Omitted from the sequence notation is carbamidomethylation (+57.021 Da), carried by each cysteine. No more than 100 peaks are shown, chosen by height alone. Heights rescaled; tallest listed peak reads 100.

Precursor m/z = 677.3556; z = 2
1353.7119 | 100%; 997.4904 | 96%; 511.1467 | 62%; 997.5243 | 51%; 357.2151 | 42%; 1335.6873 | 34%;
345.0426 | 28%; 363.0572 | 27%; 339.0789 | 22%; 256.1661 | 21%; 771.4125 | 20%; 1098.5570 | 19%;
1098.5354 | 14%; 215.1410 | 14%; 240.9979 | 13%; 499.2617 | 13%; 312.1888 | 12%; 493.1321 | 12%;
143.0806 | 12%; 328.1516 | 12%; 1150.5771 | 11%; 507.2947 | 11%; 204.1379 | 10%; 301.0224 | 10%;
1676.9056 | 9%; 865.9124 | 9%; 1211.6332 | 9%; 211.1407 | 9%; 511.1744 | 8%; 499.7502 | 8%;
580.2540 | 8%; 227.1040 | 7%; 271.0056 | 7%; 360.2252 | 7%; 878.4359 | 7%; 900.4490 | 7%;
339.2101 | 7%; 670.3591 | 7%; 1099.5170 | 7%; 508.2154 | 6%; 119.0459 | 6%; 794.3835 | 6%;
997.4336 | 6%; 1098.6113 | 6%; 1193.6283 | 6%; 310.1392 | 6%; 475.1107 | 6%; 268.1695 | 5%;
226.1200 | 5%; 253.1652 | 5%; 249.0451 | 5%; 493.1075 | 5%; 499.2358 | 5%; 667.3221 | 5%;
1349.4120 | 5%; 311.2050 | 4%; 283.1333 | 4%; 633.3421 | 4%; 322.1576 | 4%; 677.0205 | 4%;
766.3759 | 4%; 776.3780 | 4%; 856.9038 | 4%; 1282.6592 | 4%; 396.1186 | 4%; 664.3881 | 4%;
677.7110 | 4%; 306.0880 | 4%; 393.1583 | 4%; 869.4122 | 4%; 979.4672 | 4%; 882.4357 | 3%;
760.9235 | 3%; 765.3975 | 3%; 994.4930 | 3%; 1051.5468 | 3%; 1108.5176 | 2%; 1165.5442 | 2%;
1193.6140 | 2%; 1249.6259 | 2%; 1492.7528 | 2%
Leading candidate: AALTPETYFGVGK
Confidence: almost certain, 99%
Close rivals: n/a
Modified residues: none | Chemical formula: C63H96N14O19 | Monoisotopic mass: 1352.6976 Da | Precursor error: -0.7 ppm | Matched intensity: 43% | Backbone bonds with an ion: 10 of 12 | Neutral mass: 1352.697 Da
Peak annotations:
143.0806	b2
204.1379	y2
256.1661	b3
310.1392	TPE-H2O internal
328.1516	TPE internal
339.2101	b4-H2O
357.2151	b4
360.2252	y4
499.2617	y9++
507.2947	y5
670.3591	y6
771.4125	y7
882.4357	y8-H2O
900.4490	y8
994.4930	b9
997.4904	y9
1098.5570	y10
1150.5771	b11
1193.6140	y11-H2O
1211.6332	y11
1282.6592	y12
1353.7119	prec

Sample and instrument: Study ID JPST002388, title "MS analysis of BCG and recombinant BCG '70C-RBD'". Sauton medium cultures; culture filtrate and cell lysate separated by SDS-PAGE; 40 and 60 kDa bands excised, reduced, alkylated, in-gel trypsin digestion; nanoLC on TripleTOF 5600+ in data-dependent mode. Sample conditions: organism: Mycobacterium bovis BCG; medium: Sauton medium; extract: SDS-PAGE gel band, in-gel trypsin digest. Protein digestion was performed with trypsin. Acquisition instrument: TripleTOF 5600.